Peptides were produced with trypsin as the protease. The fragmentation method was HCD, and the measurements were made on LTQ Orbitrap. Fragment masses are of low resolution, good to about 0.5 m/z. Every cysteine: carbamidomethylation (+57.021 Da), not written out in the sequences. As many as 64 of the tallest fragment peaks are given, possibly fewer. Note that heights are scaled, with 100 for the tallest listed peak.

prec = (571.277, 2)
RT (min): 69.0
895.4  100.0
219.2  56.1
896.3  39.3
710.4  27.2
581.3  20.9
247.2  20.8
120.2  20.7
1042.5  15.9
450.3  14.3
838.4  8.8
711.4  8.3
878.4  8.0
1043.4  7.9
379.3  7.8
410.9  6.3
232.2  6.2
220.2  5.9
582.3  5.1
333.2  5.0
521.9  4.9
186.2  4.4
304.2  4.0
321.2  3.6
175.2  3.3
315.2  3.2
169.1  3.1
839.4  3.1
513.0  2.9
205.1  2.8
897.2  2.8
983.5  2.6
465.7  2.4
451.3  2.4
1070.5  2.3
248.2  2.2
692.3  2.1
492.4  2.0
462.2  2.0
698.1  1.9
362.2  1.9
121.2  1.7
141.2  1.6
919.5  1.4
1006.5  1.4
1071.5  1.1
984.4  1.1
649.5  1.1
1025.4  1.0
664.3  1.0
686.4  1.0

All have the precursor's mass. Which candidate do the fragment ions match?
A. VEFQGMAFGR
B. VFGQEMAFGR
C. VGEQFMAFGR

Choice B, VFGQEMAFGR.

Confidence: 0.99
Fragment matches: y1 (175.2) | y2 (232.2) | y3 (379.3) | y4 (450.3) | y5 (581.3) | y6 (710.4) | y7 (838.4) | y8 (895.4) | y9 (1042.5) | y9^2 (521.9) | b2 (247.2) | b3 (304.2) | y7-H2O^2 (410.9) | y8-NH3 (878.4) | a2 (219.2) | imm(F) (120.2) | y4 iso1 (451.3) | y5 iso1 (582.3) | y6 iso1 (711.4) | y7 iso1 (839.4) | y8 iso1 (896.3) | y9 iso1 (1043.4)